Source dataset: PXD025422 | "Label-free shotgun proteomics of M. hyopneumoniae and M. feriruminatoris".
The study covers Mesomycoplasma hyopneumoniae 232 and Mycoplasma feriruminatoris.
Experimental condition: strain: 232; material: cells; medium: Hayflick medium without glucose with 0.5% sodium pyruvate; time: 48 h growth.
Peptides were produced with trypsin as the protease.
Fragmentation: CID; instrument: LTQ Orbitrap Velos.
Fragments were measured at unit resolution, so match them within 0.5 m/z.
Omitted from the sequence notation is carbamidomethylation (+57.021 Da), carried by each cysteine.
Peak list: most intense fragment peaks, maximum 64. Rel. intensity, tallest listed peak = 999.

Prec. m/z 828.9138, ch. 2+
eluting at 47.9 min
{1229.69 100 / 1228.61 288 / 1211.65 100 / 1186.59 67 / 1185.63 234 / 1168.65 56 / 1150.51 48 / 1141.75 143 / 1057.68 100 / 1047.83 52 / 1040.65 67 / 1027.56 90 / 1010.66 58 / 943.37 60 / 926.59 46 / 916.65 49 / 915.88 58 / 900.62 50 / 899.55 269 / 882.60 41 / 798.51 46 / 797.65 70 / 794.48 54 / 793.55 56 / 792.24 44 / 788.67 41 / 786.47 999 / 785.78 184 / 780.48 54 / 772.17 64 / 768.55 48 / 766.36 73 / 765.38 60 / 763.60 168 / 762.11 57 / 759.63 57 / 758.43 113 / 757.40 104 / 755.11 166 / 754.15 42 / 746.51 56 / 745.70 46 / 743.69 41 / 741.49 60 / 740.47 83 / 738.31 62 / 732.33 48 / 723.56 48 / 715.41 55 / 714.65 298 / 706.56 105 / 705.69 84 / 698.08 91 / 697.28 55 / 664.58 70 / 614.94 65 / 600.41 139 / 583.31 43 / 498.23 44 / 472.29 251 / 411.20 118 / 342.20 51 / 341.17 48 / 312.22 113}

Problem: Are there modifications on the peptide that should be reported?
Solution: No, nothing to report.

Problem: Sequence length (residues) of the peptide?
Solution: 15 residues.

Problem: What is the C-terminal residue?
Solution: Leucine or isoleucine [L/I].

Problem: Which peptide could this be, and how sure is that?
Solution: DITVSNQGQNKPENL
Certainty: 99%
Runners-up: n/a

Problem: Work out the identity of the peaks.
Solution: 472.29 (y4), 600.41 (y5 +K), 899.55 (y8 +GQN), 1027.56 (y9 +Q), 1141.75 (y10 +N), 1228.61 (y11 +S), 614.94 (y11++), 664.58 (y12++ +V), 758.43 (b7), 943.37 (b9 +GQ), 1057.68 (b10 +N), 1185.63 (b11 +K), 763.60 (b14++ +PEN), 583.31 (y5-NH3), 1211.65 (y11-NH3), 312.22 (b3-H2O), 411.20 (b4-H2O), 498.23 (b5-H2O), 740.47 (b7-H2O), 1168.65 (b11-NH3), 900.62 (y8 iso1), 1186.59 (b11 iso1), 1229.69 (y11 iso1)